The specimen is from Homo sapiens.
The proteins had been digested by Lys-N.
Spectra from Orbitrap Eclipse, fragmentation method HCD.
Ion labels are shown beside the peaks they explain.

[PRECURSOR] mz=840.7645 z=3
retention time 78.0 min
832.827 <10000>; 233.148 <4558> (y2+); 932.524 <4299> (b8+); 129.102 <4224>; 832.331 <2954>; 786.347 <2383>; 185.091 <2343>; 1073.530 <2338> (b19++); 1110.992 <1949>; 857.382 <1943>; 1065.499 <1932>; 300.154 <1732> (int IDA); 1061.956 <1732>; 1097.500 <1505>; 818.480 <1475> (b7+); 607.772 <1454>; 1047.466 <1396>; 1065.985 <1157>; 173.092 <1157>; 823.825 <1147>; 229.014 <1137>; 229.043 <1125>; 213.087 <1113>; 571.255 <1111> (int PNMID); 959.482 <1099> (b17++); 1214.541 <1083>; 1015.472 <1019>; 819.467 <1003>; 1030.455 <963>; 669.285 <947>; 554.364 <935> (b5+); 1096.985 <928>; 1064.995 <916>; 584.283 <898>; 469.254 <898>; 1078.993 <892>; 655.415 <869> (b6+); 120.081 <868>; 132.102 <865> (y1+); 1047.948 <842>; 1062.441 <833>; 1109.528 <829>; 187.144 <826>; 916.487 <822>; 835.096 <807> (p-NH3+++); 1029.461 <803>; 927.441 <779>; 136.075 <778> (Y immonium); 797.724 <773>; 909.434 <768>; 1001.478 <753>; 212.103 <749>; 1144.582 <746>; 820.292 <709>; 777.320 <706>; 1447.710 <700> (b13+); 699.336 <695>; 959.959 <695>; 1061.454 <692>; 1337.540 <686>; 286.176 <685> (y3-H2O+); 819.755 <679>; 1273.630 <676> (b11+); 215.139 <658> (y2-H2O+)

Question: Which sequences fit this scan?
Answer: KAIQLTYNPDESSKPNMIDAATL (90%)

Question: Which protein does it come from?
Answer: Fibrinogen gamma chain (FGG, P02679), residues 88 to 110.

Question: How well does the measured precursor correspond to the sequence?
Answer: From the calculated m/z, 840.7599, an error of +5.5 ppm follows.

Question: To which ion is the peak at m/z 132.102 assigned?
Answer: You are looking at y1+ at m/z 132.102, which corresponds to the last residue (L), charge 1+.

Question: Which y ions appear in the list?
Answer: y1 and y2.